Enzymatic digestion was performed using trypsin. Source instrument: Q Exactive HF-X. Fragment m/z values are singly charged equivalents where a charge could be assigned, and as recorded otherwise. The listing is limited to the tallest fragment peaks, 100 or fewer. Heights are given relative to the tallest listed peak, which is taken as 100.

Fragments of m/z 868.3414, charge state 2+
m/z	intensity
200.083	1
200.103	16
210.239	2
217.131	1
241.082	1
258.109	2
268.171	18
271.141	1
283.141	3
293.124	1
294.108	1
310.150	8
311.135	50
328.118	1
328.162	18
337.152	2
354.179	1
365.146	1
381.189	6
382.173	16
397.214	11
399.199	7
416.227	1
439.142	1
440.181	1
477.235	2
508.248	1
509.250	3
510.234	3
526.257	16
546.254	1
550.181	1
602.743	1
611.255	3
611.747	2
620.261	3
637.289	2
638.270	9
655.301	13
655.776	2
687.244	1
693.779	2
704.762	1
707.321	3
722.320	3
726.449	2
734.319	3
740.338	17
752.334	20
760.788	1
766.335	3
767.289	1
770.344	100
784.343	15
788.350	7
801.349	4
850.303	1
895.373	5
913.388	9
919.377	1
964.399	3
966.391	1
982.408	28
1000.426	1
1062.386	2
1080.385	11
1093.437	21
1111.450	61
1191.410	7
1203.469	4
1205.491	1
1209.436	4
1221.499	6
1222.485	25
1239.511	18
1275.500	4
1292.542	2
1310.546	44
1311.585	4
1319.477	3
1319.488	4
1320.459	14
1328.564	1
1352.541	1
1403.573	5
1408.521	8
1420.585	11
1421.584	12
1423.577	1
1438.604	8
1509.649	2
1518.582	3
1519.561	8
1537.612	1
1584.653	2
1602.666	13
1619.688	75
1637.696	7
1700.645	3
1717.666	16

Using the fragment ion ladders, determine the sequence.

For precursor m/z 868.3414 and charge 2+: neutral mass 1734.668 Da.

The y series is read from the C-terminus and starts from water plus a proton (19.018):
y? 268.171: +249.153 = a gap, not read here
y? 397.214: +129.043 = E
y? 526.257: +129.043 = E
y? 655.301: +129.044 = E
y? 784.343: +129.042 = E
y? 913.388: +129.045 = E
y? 1080.385: +166.997 = S(+79.97)
y? 1209.436: +129.051 = E
y? 1408.521: +199.085 = maybe A + Q; order not shown
Between the last y ion and the whole peptide (MH+): 327.15 = a gap, not read here

Starting from a proton (1.007), the b series reads from the N-terminus:
b2 200.103: +199.096 = maybe A + Q; order not shown
b3 328.162: +128.059 = Q
b4 399.199: +71.037 = A

Across the two ladders, b 399.199 to the complement of y 1209.436: 128.05 = Q

Sequence with mass gaps: [199.096 Da]QAQES(+79.97)EEEEE[249.153 Da].

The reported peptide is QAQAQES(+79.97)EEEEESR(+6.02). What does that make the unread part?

199.096 = QA (calculated 199.096)
249.153 = SR(+6.02) (calculated 249.153)
The peptide's calculated mass is 1734.668 Da.

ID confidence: high, 99%
Fragment annotation:
268.171,y2 +SR(+6.02)
397.214,y3 +E
526.257,y4 +E
655.301,y5 +E
784.343,y6 +E
913.388,y7 +E
1080.385,y8 +S(+79.97)
1209.436,y9 +E
1408.521,y11 +AQ
704.762,y11^2
200.103,b2 +QA
328.162,b3 +Q
399.199,b4 +A
508.248,y4-H2O
637.289,y5-H2O
638.270,y5-NH3
766.335,y6-H2O
895.373,y7-H2O
982.408,y8-H3PO4
1111.450,y9-H3PO4
1191.410,y9-H2O
1239.511,y10-H3PO4
1319.477,y10-H2O
1320.459,y10-NH3
620.261,y10-H3PO4^2
1310.546,y11-H3PO4
655.776,y11-H3PO4^2
1438.604,y12-H3PO4
1518.582,y12-H2O
1519.561,y12-NH3
1509.649,y13-H3PO4
310.150,b3-H2O
311.135,b3-NH3
381.189,b4-H2O
382.173,b4-NH3
509.250,b5-H2O
510.234,b5-NH3
258.109,int(QE)
271.141,int(AQA)